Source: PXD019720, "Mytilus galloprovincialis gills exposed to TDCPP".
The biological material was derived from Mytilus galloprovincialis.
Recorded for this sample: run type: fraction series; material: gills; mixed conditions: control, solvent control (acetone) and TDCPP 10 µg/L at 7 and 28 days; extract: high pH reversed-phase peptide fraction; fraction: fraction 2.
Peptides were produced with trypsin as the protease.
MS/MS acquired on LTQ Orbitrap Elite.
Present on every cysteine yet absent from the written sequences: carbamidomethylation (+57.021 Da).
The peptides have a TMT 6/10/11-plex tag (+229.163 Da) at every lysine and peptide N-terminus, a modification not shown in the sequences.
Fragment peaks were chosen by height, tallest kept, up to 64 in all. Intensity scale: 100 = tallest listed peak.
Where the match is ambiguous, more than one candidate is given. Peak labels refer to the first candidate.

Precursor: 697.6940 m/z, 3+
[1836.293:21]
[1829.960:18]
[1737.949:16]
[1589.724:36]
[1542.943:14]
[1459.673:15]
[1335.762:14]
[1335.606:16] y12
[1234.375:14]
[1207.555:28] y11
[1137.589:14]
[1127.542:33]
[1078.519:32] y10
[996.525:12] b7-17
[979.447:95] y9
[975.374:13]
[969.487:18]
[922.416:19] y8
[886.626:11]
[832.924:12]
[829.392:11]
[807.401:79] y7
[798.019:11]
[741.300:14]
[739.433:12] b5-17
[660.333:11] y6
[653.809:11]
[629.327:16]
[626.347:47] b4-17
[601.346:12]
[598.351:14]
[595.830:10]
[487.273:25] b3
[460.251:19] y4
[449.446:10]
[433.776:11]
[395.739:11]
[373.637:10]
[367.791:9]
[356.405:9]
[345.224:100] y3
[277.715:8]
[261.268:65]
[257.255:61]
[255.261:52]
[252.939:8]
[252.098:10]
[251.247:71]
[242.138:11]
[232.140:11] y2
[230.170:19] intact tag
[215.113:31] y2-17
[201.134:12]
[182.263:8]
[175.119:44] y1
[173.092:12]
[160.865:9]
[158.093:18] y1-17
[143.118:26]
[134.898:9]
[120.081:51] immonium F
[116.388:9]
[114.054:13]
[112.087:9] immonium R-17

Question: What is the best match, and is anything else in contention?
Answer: AADRLQEVGDFAEDIGR
P(correct): 0.99
Also possible: nothing close

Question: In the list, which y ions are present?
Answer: y1, y2, y3, y4, y6, y7, y8, y9, y10, y11 and y12.